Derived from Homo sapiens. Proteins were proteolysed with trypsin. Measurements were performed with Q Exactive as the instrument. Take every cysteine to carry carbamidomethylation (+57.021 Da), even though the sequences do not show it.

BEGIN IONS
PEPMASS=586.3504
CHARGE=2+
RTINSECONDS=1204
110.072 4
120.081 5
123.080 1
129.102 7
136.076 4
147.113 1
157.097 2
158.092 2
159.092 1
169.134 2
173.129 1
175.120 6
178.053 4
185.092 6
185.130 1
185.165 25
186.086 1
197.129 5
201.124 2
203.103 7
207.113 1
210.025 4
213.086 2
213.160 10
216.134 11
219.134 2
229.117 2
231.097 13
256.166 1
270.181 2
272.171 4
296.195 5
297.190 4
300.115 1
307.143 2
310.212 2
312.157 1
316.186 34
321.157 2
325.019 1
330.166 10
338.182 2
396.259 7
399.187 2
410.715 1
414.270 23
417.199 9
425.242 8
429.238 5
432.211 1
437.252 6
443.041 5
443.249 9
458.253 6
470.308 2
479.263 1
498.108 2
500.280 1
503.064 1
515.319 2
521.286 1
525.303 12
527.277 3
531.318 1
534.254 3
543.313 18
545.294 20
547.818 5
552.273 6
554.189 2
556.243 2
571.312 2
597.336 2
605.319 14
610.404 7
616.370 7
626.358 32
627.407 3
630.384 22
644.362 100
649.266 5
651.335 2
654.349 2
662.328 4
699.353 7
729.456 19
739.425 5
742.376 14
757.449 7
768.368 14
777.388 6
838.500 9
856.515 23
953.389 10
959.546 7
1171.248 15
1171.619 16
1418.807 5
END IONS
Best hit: VITEVSKVPSL - 99%
Mods: none; Monoisotopic mass: 1170.6860 Da; Mass error: +0.2 ppm; Share of listed intensity explained: 32%; Protein: Exostosin-2 (EXT2, Q93063); Protein positions: 472-482; Species: Homo sapiens
Fragment ions:
185.165  a2
201.124  y2-H2O
213.160  b2
219.134  y2
296.195  b3-H2O
312.157  internal-TEV-H2O
316.186  y3
330.166  internal-TEV
414.270  internal-VSKV
417.199  internal-TEVS
425.242  b4-H2O
443.249  b4
630.384  y6
729.456  y7
739.425  b7-H2O
757.449  b7
838.500  b8-H2O
856.515  b8
959.546  y9